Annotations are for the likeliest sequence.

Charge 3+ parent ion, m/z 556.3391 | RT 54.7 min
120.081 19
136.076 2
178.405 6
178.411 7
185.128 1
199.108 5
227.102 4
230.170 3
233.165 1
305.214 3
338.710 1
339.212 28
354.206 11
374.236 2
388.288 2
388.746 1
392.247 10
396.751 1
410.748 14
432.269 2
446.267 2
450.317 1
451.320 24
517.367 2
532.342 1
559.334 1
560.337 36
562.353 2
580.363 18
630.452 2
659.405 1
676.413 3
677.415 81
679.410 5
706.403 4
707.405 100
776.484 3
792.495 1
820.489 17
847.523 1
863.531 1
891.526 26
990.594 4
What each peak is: {"451.320": "y1 +K(+304.21)", "580.363": "y2 +E", "677.415": "y3 +P", "339.212": "y3++", "776.484": "y4 +V", "388.746": "y4++", "847.523": "y5 +A", "392.247": "b1 +(+304.21)-S", "560.337": "b3 +PA", "707.405": "b4 +F", "820.489": "b5 +L", "891.526": "b6 +A", "990.594": "b7 +V", "562.353": "y2-H2O", "659.405": "y3-H2O", "532.342": "a3", "679.410": "a4", "792.495": "a5", "863.531": "a6", "185.128": "LA internal", "199.108": "PE-CO internal", "227.102": "PE internal", "120.081": "immonium F", "305.214": "intact tag"}
Sequence: (+304.21)-SPAFLAVPEK(+304.21)
How sure: very high
Mods: a TMTpro tag on the N-terminus and a TMTpro tag on K10
Elemental formula: C66[13C]14H129N13[15N]4O20
Precursor error: +0.2 ppm
Cleavages seen: 8 of 9
Organism: Bos taurus
Observed mass: 1665.995 Da
Cleavage: one end was not made by the enzyme

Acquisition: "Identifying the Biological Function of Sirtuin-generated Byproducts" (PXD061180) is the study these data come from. The sample analysed here came from Homo sapiens. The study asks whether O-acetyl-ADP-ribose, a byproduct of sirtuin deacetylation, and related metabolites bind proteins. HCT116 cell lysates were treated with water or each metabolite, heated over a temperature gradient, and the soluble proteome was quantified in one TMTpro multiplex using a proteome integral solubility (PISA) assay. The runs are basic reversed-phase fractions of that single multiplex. Enzyme: trypsin. Which instrument and fragmentation? Orbitrap Fusion Lumos and HCD.